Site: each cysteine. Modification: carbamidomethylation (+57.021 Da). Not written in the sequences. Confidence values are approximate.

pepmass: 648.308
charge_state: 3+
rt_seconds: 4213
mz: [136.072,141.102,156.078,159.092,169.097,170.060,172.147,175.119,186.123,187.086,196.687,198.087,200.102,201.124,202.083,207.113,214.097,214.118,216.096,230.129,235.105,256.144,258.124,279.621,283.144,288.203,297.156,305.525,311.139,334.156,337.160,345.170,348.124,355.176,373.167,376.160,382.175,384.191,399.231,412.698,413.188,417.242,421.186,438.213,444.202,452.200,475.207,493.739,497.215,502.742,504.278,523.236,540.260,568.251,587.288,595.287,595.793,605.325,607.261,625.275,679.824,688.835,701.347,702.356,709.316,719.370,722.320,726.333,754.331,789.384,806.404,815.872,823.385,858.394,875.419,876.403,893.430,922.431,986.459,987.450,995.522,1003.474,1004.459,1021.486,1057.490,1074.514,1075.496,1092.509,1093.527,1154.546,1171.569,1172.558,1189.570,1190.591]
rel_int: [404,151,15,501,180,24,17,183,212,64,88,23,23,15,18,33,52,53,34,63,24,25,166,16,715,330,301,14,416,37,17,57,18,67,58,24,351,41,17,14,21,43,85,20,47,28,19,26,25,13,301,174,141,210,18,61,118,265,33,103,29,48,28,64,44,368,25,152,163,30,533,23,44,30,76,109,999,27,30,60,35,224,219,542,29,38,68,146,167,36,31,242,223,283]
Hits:
* FYAWWPAQSSNTSEIR	high, 99%
Theoretical neutral mass: 1941.9010 Da | Explained intensity: 78% | Bond coverage: 14 of 15 | From protein: Serine hydrolase domain-containing protein (SMACR_03778, A0A8S8ZE55) | Location: 71-86 | Order not fixed by the main ion series: F1-Y2
Peak labels: 141.102 [internal PA-CO], 159.092 [imm W], 169.097 [internal PA], 175.119 [y1], 198.087 [internal QS-H2O], 200.102 [internal AQ], 202.083 [internal SN], 207.113 [internal YA-CO], 216.096 [internal QS], 230.129 [internal AW-CO], 235.105 [internal YA], 258.124 [internal AW], 283.144 [a2], 288.203 [y2], 297.156 [internal PAQ], 311.139 [b2], 345.170 [internal WW-CO], 355.176 [internal WPA], 373.167 [internal WW], 382.175 [b3], 399.231 [y3-H2O], 417.242 [y3], 421.186 [internal YAW], 438.213 [y8-H2O++], 444.202 [internal AWW], 502.742 [y9-NH3++], 504.278 [y4], 540.260 [a4], 568.251 [b4], 595.287 [y11++], 605.325 [y5], 607.261 [internal YAWW], 679.824 [y12-NH3++], 701.347 [y6-H2O], 702.356 [y6-NH3], 719.370 [y6], 726.333 [a5], 754.331 [b5], 789.384 [y7-NH3], 806.404 [y7], 875.419 [y8-H2O], 876.403 [y8-NH3], 893.430 [y8], 922.431 [b7], 1003.474 [y9-H2O], 1004.459 [y9-NH3], 1021.486 [y9], 1074.514 [y10-H2O], 1075.496 [y10-NH3], 1092.509 [y10], 1171.569 [y11-H2O], 1172.558 [y11-NH3], 1189.570 [y11]

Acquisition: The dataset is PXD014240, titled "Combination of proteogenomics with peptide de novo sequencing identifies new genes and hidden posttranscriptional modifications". Sample: Sordaria macrospora. Proteins were digested with trypsin.